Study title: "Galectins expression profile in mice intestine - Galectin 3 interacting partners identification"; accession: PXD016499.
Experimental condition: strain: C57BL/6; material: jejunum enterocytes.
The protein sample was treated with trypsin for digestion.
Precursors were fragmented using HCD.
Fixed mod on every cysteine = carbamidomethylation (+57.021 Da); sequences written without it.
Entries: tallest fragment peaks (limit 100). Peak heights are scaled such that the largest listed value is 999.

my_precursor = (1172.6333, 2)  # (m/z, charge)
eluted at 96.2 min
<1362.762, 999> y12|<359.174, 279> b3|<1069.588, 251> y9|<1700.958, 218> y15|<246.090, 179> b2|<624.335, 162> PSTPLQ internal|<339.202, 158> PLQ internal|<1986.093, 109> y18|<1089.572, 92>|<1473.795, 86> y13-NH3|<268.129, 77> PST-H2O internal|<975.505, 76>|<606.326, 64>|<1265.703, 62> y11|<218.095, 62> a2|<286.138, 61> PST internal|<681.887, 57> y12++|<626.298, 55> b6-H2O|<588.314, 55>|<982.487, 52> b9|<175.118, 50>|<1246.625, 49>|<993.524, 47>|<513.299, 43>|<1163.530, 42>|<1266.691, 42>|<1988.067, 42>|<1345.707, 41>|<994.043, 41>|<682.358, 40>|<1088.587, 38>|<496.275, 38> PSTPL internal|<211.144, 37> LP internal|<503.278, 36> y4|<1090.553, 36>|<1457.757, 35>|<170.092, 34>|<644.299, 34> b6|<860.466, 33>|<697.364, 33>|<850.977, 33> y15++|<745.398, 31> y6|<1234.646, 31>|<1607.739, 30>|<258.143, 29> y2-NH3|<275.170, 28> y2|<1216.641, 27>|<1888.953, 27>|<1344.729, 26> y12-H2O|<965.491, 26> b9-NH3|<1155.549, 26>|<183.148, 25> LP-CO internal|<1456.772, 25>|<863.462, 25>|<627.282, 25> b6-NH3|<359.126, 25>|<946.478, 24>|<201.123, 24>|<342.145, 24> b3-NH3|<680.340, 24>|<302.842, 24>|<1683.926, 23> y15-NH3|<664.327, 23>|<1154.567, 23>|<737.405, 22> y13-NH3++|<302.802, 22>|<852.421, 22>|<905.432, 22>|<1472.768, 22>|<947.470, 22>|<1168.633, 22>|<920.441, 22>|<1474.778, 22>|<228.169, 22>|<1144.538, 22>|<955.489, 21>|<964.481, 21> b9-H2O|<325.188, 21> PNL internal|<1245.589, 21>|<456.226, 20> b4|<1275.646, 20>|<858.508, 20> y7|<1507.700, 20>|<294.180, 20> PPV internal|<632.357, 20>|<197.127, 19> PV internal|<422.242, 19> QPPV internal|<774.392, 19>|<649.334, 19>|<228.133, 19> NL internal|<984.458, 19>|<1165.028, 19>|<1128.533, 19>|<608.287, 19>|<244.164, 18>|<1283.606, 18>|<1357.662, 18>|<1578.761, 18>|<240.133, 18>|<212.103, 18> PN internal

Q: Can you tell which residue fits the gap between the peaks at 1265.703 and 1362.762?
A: A difference of 97.059 is observed; it matches proline (P), residue mass 97.053.

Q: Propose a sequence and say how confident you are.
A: NMLPSTPLQPPVPNLLEDIQK
Confidence: high

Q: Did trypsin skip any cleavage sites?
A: It has none.